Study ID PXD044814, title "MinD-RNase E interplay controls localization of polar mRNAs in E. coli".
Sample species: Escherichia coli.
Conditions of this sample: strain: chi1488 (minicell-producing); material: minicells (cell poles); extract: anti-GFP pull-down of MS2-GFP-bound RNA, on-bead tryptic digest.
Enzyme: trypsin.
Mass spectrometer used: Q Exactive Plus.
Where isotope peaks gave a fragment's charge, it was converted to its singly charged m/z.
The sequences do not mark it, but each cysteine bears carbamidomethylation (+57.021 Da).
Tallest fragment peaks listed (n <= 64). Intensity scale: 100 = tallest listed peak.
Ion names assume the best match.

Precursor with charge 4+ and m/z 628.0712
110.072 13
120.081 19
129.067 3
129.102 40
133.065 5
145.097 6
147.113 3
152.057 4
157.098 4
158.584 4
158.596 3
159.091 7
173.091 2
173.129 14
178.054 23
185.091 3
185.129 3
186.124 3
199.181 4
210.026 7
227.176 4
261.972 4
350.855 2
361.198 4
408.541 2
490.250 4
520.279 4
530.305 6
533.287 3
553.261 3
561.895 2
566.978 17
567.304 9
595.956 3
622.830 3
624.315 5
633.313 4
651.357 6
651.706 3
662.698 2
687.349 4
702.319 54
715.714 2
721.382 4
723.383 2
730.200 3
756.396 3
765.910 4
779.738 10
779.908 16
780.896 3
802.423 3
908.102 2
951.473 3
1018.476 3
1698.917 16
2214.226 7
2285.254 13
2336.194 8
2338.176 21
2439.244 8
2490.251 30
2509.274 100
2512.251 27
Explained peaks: 110.072 is immonium H; 145.097 is a2; 159.091 is immonium W; 173.091 is b2; 361.198 is y2; 490.250 is y3; 520.279 is y13(3+); 622.830 is y10(2+); 624.315 is b12-H2O(2+); 633.313 is b12(2+); 687.349 is y11(2+); 702.319 is y5; 765.910 is b15-H2O(2+); 779.738 is y20(3+); 779.908 is y13(2+); 951.473 is b9; 1018.476 is y8; 2509.274 is precursor
First choice: ATDGHVAWLGKELLGMKPDEWR (0.90)
Modifications: none; Bonds covered: 8 of 21; Protein: Oligopeptide transport ATP-binding protein OppF (oppF, P77737); Species: Escherichia coli; Measured neutral mass: 2508.256 Da